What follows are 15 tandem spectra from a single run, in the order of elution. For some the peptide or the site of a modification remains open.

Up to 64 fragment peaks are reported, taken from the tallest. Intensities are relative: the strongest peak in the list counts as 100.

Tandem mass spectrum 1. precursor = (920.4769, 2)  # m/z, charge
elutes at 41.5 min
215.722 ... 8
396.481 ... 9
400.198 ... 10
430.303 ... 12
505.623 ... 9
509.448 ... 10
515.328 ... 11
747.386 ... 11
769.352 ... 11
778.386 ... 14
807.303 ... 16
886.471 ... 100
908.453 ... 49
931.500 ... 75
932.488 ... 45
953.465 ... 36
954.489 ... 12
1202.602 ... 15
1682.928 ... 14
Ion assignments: -
Possible peptides: no peptide assigned
Precursor neutral mass: 1838.939 Da

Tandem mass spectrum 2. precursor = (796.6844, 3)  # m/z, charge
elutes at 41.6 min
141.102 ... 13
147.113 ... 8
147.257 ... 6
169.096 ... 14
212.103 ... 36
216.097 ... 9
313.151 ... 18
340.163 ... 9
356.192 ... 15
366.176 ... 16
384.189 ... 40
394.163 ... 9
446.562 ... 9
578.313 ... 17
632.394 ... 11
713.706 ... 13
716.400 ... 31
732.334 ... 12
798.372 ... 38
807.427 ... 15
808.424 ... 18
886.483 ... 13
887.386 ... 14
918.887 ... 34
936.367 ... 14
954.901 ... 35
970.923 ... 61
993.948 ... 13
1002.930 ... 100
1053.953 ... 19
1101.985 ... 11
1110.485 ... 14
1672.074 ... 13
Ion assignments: -
Possible peptides: no confident match
Precursor neutral mass: 2387.031 Da

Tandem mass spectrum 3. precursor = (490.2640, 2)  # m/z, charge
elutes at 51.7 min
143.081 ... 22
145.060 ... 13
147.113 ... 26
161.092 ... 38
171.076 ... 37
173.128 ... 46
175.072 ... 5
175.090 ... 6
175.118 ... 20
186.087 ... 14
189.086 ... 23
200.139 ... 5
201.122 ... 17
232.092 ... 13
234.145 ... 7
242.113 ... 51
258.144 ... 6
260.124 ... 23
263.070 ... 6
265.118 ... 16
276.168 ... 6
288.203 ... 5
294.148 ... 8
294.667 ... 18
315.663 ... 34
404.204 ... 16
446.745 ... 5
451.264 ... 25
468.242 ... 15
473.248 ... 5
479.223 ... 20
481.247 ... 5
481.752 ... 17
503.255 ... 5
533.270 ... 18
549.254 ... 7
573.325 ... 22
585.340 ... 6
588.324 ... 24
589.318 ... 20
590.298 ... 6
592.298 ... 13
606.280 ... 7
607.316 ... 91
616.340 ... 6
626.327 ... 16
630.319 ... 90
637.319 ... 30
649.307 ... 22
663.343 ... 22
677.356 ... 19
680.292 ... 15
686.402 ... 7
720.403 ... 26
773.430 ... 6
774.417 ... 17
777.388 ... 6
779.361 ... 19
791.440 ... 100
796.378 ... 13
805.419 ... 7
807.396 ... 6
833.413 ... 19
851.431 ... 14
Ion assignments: -
Possible peptides: no reliable match
Precursor neutral mass: 978.513 Da

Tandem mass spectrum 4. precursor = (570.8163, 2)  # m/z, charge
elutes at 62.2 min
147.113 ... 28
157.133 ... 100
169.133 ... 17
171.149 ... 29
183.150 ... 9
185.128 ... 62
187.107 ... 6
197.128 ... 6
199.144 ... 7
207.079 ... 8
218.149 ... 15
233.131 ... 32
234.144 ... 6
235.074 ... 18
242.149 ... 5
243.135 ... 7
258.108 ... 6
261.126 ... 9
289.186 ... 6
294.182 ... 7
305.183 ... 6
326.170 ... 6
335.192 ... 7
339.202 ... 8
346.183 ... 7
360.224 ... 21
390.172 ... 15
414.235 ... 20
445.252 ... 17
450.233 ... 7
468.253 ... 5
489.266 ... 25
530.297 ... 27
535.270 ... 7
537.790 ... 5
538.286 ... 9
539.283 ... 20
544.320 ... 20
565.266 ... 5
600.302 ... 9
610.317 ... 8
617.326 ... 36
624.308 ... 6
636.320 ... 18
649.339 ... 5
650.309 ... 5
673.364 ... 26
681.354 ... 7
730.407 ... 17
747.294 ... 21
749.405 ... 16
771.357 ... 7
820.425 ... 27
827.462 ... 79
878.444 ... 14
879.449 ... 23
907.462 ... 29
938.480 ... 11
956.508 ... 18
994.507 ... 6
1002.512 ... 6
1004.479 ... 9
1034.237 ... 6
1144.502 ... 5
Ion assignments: -
Possible peptides: unknown
Precursor neutral mass: 1139.618 Da
Part of the spectrum fits: M[Oxidation]LELTAETSK/2 at m/z 569.79, with y1 = 147.113, y2 = 234.144, b2 = 261.126, y3 = 335.192, b3 = 390.172, y5 = 535.270, y6 = 636.320, y7 = 749.405, y8 = 878.444

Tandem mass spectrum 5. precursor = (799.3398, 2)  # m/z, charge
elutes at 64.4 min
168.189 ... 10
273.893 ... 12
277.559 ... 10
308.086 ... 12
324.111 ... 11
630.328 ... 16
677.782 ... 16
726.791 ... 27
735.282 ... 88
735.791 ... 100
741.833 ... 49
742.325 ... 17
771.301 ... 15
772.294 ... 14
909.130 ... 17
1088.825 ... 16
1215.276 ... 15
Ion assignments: -
Possible peptides: no confident match
Precursor neutral mass: 1596.665 Da

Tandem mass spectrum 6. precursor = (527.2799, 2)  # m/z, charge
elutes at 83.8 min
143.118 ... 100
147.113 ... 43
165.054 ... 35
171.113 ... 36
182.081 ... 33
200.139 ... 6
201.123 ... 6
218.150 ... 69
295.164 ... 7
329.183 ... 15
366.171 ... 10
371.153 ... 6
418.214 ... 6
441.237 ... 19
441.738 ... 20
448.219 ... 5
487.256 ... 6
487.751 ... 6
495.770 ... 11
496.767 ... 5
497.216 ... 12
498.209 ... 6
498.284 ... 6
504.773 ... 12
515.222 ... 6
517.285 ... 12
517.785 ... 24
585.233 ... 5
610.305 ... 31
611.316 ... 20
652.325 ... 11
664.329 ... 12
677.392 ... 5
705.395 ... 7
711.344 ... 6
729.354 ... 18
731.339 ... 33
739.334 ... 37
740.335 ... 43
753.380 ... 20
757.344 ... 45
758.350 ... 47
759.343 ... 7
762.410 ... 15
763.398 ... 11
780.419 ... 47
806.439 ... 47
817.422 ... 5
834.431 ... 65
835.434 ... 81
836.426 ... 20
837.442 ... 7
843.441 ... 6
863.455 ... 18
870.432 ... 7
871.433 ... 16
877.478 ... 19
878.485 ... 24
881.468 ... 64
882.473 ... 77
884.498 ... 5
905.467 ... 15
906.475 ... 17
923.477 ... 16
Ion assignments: -
Possible peptides: no confident match
Precursor neutral mass: 1052.545 Da

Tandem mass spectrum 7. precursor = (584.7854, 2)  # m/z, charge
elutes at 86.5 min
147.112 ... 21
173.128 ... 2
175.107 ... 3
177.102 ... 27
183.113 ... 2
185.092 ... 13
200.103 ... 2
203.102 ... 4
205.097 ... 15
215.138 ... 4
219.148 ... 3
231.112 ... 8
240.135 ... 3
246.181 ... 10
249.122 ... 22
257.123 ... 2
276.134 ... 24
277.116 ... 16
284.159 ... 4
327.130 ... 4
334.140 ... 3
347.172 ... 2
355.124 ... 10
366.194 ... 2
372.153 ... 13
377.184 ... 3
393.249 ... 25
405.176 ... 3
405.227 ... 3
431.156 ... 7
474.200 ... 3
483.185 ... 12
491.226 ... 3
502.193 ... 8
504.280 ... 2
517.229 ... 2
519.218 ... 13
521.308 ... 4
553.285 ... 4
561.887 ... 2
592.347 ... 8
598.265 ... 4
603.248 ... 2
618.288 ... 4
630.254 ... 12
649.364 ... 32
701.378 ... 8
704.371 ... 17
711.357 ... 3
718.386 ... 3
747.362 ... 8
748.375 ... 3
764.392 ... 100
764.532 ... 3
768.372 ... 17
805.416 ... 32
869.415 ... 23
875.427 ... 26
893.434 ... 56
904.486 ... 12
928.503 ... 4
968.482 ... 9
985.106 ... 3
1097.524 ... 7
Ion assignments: -
Possible peptides: not identified
Precursor neutral mass: 1167.556 Da

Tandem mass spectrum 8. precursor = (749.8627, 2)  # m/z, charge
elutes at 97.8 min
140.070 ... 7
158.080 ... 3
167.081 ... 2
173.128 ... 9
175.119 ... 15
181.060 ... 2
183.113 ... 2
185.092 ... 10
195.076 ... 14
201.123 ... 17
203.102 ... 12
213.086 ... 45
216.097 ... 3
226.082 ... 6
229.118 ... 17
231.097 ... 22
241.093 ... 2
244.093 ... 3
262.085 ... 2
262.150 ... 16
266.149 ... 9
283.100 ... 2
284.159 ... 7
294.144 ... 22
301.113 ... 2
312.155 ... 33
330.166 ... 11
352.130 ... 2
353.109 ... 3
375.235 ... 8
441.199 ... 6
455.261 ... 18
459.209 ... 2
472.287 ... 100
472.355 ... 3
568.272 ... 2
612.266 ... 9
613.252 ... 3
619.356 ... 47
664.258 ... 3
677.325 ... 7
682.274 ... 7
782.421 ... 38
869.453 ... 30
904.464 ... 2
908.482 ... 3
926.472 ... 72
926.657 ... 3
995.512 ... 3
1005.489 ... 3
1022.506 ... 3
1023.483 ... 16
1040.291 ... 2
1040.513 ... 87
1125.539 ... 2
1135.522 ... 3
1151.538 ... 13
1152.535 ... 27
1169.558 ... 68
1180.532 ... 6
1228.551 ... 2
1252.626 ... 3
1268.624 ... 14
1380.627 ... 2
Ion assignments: -
Possible peptides: unknown
Precursor neutral mass: 1497.711 Da

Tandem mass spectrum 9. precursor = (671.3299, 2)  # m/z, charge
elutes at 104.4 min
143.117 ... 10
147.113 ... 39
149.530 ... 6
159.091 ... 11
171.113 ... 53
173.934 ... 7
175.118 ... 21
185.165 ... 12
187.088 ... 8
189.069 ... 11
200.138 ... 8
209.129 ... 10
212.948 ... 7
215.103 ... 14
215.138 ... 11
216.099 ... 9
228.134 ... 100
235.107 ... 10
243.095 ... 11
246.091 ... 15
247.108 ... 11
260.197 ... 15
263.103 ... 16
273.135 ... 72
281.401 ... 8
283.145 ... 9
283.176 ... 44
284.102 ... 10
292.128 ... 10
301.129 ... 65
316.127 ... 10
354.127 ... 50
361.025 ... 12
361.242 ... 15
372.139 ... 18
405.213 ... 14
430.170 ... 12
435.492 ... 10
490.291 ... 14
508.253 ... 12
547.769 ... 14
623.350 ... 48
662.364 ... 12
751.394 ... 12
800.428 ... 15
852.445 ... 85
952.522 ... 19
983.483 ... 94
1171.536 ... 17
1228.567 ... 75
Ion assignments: -
Possible peptides: none found
Precursor neutral mass: 1340.645 Da

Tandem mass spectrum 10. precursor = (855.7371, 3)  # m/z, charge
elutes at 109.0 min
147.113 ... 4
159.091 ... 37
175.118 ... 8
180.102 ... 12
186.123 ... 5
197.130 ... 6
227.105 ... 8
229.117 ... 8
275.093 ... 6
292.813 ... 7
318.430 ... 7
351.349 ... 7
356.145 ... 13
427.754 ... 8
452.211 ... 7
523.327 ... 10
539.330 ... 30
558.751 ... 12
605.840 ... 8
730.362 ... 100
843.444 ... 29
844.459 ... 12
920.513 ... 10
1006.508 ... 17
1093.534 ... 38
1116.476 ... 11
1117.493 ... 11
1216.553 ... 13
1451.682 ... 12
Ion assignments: y1 +K = 147.113, y6 = 730.362, y7 +L = 843.444, y8 +Y = 1006.508, y9 +S = 1093.534, b9 = 1116.476, b9++ = 558.751, int. PE = 227.105, int. VE = 229.117, int. PEE = 356.145, immonium W = 159.091
Possible peptides:
#1 YPHNYPTGWVEQSYLPEEVEK - 90%
Chemical formula: C119H165N27O37
Calculated mass: 2564.1860 Da
Matched intensity: 61%
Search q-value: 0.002
From protein: Replication-associated recombination protein A (B9G79_14165, A0A1Z3NDH5)
Precursor neutral mass: 2564.189 Da

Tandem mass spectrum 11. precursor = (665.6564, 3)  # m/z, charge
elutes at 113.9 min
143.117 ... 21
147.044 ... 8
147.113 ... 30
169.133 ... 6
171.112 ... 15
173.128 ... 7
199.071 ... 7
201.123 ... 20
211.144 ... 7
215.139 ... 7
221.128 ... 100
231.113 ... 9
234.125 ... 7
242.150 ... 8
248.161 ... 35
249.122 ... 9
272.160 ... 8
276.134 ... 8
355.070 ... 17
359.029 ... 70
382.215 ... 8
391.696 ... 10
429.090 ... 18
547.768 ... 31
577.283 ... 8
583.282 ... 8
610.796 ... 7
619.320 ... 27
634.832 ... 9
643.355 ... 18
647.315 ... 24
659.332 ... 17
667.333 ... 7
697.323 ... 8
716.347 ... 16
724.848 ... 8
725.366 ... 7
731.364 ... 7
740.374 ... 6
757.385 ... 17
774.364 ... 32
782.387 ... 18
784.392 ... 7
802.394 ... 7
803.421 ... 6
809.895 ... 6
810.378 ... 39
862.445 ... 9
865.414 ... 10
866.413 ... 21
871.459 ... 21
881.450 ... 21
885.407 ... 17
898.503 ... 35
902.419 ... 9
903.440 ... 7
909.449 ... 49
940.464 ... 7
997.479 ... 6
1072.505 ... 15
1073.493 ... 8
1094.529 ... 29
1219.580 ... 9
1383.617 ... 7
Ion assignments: y1 +K = 147.113, y2 +T = 248.161, y7 = 757.385, y9 +WE = 1072.505, y10 +F = 1219.580, y12++ +TQ = 724.848, y14++ +GL = 809.895, b2 +TF = 249.122, y4-NH3++ = 201.123, b2-H2O = 231.113, b15-H2O++ = 865.414, a2 = 221.128, int. GLT = 272.160
Possible peptides:
#1 TFQGLTQFWEHDSAVTK - 85%
Chemical formula: C91H131N23O28
Calculated mass: 1993.9534 Da
Matched intensity: 26%
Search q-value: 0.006
From protein: S-formylglutathione hydrolase (B9G79_14000, A0A1Z3NAY3)
Precursor neutral mass: 1993.947 Da

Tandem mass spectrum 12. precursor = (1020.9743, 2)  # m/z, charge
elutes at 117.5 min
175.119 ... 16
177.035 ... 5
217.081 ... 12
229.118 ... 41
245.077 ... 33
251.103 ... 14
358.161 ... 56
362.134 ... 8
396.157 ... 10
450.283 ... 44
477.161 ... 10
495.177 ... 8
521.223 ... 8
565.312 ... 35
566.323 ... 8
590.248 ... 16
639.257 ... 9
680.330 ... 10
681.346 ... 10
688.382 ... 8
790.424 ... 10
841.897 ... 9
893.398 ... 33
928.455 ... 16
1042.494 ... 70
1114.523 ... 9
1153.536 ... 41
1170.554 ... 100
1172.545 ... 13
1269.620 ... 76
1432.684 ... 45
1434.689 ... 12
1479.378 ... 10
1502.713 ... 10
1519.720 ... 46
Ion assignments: -
Possible peptides: unidentified
Precursor neutral mass: 2039.934 Da

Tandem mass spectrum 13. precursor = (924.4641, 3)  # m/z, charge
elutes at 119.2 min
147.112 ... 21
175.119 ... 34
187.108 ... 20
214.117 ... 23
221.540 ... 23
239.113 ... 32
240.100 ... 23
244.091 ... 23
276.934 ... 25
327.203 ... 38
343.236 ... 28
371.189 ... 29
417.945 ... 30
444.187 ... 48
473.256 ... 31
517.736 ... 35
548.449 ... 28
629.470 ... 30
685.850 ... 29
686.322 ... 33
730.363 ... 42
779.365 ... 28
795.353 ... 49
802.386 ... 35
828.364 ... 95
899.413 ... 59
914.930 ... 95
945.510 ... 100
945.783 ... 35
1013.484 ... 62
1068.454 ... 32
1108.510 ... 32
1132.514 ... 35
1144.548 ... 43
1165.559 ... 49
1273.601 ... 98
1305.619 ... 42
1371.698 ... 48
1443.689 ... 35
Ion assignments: -
Possible peptides: no peptide assigned
Precursor neutral mass: 2770.370 Da

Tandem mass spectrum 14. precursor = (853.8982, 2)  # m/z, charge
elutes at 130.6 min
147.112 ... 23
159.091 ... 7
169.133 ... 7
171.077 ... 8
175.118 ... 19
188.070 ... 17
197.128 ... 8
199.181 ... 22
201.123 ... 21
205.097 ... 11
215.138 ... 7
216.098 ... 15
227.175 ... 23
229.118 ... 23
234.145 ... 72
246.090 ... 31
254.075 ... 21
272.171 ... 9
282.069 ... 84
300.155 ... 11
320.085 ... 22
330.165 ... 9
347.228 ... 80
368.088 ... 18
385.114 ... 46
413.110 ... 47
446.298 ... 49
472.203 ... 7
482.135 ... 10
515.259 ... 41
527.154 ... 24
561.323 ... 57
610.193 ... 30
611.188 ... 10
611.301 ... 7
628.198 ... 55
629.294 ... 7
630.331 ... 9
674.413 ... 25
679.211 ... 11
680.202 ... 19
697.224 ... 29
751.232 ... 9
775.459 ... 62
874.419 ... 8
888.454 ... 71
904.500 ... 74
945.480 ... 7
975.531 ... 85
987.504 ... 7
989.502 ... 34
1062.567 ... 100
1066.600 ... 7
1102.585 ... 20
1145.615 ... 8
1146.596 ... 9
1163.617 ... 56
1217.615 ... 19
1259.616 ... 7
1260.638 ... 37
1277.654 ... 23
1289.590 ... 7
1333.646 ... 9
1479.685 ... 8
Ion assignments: -
Possible peptides: unidentified
Precursor neutral mass: 1705.782 Da

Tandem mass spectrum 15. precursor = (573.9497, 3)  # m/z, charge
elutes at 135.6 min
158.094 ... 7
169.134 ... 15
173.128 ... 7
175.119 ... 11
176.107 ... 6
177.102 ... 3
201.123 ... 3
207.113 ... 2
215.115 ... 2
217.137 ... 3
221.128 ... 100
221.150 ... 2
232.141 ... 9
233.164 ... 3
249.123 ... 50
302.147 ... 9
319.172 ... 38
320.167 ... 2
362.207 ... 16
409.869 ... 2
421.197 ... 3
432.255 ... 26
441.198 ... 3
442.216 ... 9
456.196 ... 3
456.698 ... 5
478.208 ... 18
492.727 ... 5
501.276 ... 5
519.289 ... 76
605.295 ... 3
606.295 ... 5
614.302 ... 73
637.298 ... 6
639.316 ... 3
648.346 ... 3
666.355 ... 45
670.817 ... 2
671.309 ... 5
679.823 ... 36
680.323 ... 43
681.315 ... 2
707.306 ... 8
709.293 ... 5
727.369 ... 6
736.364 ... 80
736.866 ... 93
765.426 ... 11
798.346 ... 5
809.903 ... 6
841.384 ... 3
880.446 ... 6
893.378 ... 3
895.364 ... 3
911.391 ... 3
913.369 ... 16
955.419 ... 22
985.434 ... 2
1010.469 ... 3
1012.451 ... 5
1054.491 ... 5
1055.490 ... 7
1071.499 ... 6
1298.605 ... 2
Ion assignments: -
Possible peptides: no confident match
Precursor neutral mass: 1718.827 Da

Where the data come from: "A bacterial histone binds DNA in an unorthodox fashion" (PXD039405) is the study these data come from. Whole cell extracts or sucrose-gradient fractions digested with LysC/trypsin (iST PreOmics kit); nano-LC C18 with DMSO/formic acid gradients; data-dependent positive mode on Q Exactive (HCD) or LTQ Orbitrap Velos (CID); MaxQuant label-free quantification. The peptides result from digestion with trypsin. The fragments were produced by HCD.